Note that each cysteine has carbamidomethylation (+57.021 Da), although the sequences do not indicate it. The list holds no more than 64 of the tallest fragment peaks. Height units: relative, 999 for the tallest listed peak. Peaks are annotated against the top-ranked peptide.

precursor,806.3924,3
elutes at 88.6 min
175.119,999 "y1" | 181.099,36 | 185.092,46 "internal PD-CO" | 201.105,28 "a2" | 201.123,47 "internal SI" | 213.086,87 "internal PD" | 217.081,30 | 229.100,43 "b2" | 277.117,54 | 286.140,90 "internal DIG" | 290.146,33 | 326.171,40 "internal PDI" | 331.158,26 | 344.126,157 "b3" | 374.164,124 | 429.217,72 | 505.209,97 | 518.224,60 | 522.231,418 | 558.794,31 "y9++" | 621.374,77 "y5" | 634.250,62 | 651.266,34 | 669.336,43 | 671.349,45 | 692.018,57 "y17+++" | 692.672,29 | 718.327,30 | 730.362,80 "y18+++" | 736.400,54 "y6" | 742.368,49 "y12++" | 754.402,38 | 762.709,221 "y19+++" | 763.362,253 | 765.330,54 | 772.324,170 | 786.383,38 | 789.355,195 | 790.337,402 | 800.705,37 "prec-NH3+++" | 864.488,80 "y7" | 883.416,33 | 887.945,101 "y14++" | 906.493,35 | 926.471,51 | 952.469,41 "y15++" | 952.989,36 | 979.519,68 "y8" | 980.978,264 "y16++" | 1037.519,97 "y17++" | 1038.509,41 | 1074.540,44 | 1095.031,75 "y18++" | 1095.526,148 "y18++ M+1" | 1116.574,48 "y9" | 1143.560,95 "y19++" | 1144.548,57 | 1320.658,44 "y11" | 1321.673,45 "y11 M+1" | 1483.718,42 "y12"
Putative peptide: MPDIGEYKYGFHDKDVSIFR
How sure: 0.99
PTMs: none; Monoisotopic mass: 2416.1522 Da; Error: +1.3 ppm; Share of listed intensity explained: 55%; Cleavages seen: 14 of 19; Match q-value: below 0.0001; Protein's organism: Bacillus atrophaeus; Observed mass: 2416.155 Da; Stretches of unproven order: Y7-K8, G10-F11, V16-F19

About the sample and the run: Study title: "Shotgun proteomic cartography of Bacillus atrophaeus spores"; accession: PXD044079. Taxonomy: Bacillus atrophaeus ATCC 9372. Sample conditions: strain: ATCC 9372; material: spores; extract: SDS-PAGE single band, trypsin digest. Enzyme: trypsin. Measurements were performed with Q Exactive HF as the instrument.